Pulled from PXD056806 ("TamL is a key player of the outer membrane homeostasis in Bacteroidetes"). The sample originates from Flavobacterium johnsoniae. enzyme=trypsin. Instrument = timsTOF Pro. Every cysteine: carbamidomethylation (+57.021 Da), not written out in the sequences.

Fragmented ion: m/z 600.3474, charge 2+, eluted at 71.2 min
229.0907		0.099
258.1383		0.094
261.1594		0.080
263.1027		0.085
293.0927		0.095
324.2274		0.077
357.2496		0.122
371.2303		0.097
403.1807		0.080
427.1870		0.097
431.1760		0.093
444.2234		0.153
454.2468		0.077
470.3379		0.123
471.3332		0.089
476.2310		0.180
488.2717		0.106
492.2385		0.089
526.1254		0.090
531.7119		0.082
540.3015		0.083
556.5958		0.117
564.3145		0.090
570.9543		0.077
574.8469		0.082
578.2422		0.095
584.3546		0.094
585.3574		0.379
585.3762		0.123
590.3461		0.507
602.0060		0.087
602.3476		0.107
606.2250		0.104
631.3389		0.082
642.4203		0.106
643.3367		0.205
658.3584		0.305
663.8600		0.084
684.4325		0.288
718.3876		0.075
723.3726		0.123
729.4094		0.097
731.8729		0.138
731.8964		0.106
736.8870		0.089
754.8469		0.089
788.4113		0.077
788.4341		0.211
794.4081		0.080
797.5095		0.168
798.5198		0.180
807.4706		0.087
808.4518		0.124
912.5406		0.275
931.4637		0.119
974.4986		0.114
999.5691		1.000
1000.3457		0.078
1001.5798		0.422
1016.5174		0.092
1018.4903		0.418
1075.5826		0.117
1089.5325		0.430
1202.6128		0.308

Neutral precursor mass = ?
Applying (m/z − 1.00728) × 2 yields 1198.680 Da.

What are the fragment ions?
| m/z | ion |
|---|---|
| 324.2274 | int. LPI |
| 357.2496 | y3 |
| 403.1807 | b4 |
| 470.3379 | y4 |
| 585.3574 | y5 |
| 684.4325 | y6 |
| 797.5095 | y7 |
| 912.5406 | y8 |
| 999.5691 | y9 |

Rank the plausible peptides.
TVSDLVDLPIK [confident]

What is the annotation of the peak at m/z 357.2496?
m/z 357.2496 represents y3, namely the last 3 residues (PIK), charge 1+.